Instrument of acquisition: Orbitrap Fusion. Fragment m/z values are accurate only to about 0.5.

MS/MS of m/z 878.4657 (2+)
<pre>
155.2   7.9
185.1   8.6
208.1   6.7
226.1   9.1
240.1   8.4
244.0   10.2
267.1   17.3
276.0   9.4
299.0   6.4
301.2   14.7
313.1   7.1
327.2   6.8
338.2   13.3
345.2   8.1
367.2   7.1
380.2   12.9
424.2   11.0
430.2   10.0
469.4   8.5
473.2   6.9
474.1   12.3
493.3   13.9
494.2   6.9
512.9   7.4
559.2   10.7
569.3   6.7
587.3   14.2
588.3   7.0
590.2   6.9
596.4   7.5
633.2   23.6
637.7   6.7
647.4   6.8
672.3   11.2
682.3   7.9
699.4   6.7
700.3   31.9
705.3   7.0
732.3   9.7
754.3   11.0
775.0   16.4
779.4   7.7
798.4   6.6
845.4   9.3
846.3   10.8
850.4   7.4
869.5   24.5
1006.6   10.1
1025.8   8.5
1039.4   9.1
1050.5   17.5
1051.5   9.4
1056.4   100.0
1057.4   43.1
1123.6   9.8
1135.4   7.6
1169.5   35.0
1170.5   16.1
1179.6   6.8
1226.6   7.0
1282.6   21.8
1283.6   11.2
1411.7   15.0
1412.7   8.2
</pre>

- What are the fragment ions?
  1056.4: y9, 1057.4: y9+i, 1169.5: y10, 700.3: b6, 869.5: precursor-H2O^2, 633.2: y5, 1282.6: y11, 775.0: y13^2, 1170.5: y10+i, 1411.7: y12, 587.3: b5, 474.1: b4, 672.3: a6, 559.2: a5, 1006.6: b9-H2O, 1123.6: b10, 732.3: y6, 845.4: y7, 226.1: y2, 1039.4: y9-NH3, 1412.7: y12+i, 345.2: b3, 155.2: y1, 682.3: b6-H2O, 779.4: b7-H2O, 512.9: b9^2, 313.1: y3, 588.3: b5+i, 473.2: y4, 327.2: b3-H2O, 569.3: b5-H2O

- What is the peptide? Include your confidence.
  K[Label:13C(6)15N(2)]AHEILPNLVC[Carbamidomethyl]C[Carbamidomethyl]SAK[Label:13C(6)15N(2)]
Match probability: 99%

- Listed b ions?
  b3, b4, b5, b6, b9 and b10.

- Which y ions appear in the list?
  y1, y2, y3, y4, y5, y6, y7, y9, y10, y11, y12 and y13.

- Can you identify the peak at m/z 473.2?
  m/z 473.2 represents y4, namely the last 4 residues (CSAK), charge 1+.